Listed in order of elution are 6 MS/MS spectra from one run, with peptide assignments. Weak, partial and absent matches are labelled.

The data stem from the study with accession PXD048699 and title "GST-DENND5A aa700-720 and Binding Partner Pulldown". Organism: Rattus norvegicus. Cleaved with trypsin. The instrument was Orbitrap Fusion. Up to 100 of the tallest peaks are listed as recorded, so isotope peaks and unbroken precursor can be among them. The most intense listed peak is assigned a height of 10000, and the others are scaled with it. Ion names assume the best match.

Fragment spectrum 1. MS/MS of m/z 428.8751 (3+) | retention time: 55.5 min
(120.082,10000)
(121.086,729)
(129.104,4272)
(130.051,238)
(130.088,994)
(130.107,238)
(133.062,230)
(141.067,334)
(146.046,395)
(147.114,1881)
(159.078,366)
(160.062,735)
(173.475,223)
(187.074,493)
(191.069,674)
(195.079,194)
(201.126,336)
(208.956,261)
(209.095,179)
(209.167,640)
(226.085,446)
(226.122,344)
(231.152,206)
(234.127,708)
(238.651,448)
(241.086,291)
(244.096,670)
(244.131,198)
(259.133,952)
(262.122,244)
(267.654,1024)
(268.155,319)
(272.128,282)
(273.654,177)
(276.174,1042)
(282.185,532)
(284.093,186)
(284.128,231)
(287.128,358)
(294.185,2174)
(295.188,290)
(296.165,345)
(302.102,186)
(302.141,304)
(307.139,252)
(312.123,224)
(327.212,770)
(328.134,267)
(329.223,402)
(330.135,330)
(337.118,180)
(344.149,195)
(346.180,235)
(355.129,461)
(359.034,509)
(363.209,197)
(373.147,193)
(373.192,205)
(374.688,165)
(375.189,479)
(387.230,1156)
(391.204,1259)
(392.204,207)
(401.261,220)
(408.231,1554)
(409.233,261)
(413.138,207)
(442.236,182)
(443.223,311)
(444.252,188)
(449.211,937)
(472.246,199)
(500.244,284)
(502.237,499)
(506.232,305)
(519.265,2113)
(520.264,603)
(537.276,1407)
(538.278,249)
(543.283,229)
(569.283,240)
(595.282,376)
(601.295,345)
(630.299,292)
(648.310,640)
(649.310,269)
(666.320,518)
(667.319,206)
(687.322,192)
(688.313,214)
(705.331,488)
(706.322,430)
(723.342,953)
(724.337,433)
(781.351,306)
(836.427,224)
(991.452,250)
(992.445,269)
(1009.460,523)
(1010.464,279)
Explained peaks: no ion series assigned
Plausible peptides: not identified

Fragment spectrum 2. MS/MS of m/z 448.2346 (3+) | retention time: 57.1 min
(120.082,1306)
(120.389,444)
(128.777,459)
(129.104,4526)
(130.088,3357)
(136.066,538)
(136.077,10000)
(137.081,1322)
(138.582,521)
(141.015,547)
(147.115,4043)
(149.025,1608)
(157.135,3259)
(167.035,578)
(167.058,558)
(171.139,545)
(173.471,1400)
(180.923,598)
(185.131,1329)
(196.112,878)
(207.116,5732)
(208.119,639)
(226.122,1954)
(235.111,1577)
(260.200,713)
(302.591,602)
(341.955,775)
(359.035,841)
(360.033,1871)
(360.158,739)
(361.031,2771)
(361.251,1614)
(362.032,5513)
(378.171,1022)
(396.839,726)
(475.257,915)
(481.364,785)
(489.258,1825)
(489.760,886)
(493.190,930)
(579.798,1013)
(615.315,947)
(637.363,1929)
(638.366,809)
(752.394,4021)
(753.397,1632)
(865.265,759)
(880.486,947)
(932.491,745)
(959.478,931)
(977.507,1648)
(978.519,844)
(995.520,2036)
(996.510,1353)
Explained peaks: 147.115 = y1, 260.200 = y2, 361.251 = y3, 637.363 = y5, 752.394 = y6, 880.486 = y7, 995.520 = y8, 579.798 = y9++, 615.315 = y10++, 185.131 = b2, 129.104 = y1-H2O, 130.088 = y1-NH3, 977.507 = y8-H2O, 489.258 = y8-H2O++, 157.135 = a2, 207.116 = AY-CO internal, 235.111 = AY internal, 360.158 = FET-H2O internal, 378.171 = FET internal, 120.082 = imm F, 136.077 = imm Y, 137.081 = imm Y M+1, 208.119 = AY-CO internal M+1, 489.760 = y8-H2O++ M+1, 638.366 = y5 M+1, 753.397 = y6 M+1
Plausible peptides:
* IAYS[Formyl]KDFETLK (prob. 90%)
Elemental formula: C62H95N13O20; Matched intensity: 66%; Protein's organism: Schistosoma japonicum; Stretches of unproven order: F7-E8

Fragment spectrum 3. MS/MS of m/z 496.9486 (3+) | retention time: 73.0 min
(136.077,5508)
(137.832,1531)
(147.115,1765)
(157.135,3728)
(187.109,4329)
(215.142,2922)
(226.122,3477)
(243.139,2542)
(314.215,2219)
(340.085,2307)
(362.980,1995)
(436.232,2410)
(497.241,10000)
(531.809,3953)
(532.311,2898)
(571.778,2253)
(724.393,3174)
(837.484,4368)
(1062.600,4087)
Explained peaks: 147.115 = y1, 724.393 = y5, 837.484 = y6, 1062.600 = y8, 531.809 = y8++, 243.139 = b2, 215.142 = a2, 226.122 = PQ internal, 136.077 = imm Y, 532.311 = y8++ M+1
Plausible peptides:
* IEAIPQIDK[Carboxymethyl]YLK (prob. 35%)
* none of these (prob. 65%)

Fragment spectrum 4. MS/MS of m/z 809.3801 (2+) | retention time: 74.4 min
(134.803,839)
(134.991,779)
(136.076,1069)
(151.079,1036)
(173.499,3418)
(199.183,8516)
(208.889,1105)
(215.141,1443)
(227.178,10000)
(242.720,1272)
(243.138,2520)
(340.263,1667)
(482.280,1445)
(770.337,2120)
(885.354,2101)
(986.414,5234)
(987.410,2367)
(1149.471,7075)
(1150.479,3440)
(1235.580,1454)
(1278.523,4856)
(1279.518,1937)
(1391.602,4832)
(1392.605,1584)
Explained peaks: 770.337 = y6, 885.354 = y7, 986.414 = y8, 1149.471 = y9, 1278.523 = y10, 1391.602 = y11, 227.178 = b2, 340.263 = b3, 199.183 = a2, 215.141 = LE-CO internal, 243.138 = LE internal, 136.076 = imm Y, 987.410 = y8 M+1, 1150.479 = y9 M+1, 1279.518 = y10 M+1, 1392.605 = y11 M+1
Plausible peptides:
* LLLEYTDS[Formyl]SYEEK (prob. 20%)
* LLLEYTDSS[Formyl]YEEK (prob. 20%)
* none of these (prob. 60%)
Positional isomers that this scan does not fully resolve.

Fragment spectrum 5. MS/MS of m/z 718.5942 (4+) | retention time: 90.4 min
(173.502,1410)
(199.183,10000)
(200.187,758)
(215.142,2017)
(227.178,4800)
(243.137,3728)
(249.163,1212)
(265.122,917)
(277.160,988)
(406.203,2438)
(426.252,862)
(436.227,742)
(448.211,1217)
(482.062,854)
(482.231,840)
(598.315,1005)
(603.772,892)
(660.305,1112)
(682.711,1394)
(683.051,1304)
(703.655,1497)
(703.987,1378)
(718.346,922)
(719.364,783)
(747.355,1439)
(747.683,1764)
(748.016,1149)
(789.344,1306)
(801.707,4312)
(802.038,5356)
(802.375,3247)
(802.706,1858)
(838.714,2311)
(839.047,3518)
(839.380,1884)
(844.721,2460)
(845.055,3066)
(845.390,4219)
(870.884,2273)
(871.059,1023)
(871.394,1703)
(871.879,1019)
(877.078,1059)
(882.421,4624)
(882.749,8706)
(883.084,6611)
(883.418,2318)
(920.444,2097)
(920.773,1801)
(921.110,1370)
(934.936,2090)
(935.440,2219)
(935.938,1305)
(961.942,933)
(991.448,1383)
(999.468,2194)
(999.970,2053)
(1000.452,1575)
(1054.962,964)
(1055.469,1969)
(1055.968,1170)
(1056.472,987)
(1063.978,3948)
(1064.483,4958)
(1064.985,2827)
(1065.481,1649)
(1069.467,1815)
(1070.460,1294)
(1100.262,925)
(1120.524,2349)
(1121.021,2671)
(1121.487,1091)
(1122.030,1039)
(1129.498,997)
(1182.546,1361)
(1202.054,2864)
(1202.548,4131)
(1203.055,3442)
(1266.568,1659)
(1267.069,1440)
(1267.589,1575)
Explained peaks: no ion series assigned
Plausible peptides: no peptide assigned

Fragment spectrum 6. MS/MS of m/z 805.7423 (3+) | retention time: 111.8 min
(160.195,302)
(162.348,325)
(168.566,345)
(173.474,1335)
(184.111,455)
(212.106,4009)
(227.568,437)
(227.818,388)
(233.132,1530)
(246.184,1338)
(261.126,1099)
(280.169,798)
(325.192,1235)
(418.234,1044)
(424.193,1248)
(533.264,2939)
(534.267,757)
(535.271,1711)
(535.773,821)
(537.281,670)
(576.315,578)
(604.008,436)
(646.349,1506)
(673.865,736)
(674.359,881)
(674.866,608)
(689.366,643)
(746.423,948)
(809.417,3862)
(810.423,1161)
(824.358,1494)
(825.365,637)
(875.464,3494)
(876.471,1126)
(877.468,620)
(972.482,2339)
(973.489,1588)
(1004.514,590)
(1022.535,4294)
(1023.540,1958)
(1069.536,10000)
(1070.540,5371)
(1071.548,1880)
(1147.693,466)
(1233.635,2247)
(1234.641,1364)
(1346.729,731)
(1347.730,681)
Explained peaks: 246.184 = y2, 418.234 = y4, 533.264 = y5, 646.349 = y6, 809.417 = y7, 972.482 = y8, 1069.536 = y9, 535.271 = y9++, 576.315 = b4, 746.423 = b6, 875.464 = b7, 1022.535 = b8, 1233.635 = b10, 1346.729 = b11, 673.865 = b11++, 184.111 = PN-CO internal, 212.106 = PN internal, 233.132 = PY-CO internal, 261.126 = PY internal, 325.192 = PNL internal, 424.193 = PYY internal, 537.281 = LPYY internal, 534.267 = y5 M+1, 535.773 = y9++ M+1, 810.423 = y7 M+1, 876.471 = b7 M+1, 877.468 = b7 M+2, 973.489 = y8 M+1, 1023.540 = b8 M+1, 1070.540 = y9 M+1, 1071.548 = y9 M+2, 1234.641 = b10 M+1, 1347.730 = b11 M+1
Plausible peptides:
* K[Carboxymethyl]FELGLEFPNLPYYIDGDVK (prob. 70%)
* none of these (prob. 30%)